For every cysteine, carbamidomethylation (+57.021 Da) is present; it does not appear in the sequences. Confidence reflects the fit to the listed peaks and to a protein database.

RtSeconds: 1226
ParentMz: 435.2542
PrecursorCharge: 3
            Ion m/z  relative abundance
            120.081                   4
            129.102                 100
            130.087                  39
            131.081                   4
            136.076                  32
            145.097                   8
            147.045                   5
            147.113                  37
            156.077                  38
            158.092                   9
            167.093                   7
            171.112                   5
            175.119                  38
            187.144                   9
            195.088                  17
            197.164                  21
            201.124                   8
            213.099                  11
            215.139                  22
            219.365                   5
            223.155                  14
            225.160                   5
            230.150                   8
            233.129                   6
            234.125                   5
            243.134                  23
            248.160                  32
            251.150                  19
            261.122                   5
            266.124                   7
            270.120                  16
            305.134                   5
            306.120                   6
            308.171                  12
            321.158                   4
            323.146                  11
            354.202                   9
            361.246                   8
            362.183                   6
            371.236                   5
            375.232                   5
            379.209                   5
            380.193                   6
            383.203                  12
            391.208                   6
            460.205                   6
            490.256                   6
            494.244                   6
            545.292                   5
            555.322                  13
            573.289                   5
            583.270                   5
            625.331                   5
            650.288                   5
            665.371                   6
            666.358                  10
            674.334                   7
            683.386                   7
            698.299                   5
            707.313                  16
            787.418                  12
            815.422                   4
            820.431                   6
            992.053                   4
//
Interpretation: KLELHQGHLTK, probability 0.99
Chemical formula: C58H98N18O16; Observed mass: 1302.741 Da; Order taken from the database: K1-E3, G7-H8
Peak annotations: 129.10 y1-H2O | 130.09 y1-NH3 | 147.11 y1 | 225.16 b2-NH3 | 230.15 y2-H2O | 248.16 y2 | 308.17 int GHL | 323.15 int HQG | 354.20 b3-NH3 | 361.25 y3 | 362.18 int ELH-H2O | 371.24 b3 | 379.21 int LHQ | 380.19 int ELH | 460.21 int HQGH | 555.32 y5 | 665.37 y6-H2O | 666.36 y6-NH3 | 683.39 y6 | 820.43 y7

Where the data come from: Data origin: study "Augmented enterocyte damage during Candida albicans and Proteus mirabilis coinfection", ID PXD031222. The study covers Candida albicans and Proteus mirabilis HI4320. Recorded for this sample: strain: HI4320; medium: KBM cell culture medium; treatment: none (unconditioned medium); time: 5 h. Proteolytic enzyme: trypsin. Instrument = Q Exactive HF.